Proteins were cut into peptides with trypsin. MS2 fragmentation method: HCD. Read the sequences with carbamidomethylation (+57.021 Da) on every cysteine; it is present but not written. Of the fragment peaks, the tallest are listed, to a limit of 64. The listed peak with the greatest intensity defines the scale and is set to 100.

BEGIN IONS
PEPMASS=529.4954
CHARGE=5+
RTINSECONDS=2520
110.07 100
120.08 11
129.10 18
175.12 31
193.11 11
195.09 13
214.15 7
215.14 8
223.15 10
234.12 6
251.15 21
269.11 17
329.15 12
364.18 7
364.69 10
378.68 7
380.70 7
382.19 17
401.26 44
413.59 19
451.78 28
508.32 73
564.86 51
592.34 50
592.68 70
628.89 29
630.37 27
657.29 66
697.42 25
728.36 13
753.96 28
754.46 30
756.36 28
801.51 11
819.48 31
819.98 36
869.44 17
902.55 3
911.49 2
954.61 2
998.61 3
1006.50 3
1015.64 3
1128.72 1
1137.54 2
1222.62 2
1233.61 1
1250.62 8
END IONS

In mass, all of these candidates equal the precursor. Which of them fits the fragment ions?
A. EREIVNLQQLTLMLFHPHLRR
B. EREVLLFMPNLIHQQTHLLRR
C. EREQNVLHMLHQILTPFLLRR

Final answer: C, EREQNVLHMLHQILTPFLLRR.

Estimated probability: 0.99
Annotated peaks:
m/z 110.07: immonium H
m/z 508.32: y8++
m/z 592.68: y14+++ 13C
m/z 657.29: b5
m/z 564.86: y9++
m/z 592.34: y14+++
m/z 401.26: y6++
m/z 819.98: y13++ 13C
m/z 819.48: y13++
m/z 175.12: y1
m/z 754.46: y12++ 13C
m/z 628.89: y10++
m/z 756.36: b6
m/z 451.78: y7++
m/z 753.96: y12++
m/z 697.42: y11++
m/z 251.15: int. LH
m/z 869.44: b7
m/z 382.19: int. LHM
m/z 269.11: int. HM
m/z 728.36: a6
m/z 329.15: b5++
m/z 120.08: immonium F
m/z 801.51: y6
m/z 223.15: int. LH-CO
m/z 215.14: int. LT
m/z 1250.62: b10
m/z 378.68: b6++
m/z 902.55: y7
m/z 1015.64: y8
m/z 1006.50: b8
m/z 998.61: y8-NH3
m/z 1137.54: b9
m/z 1222.62: a10
m/z 1128.72: y9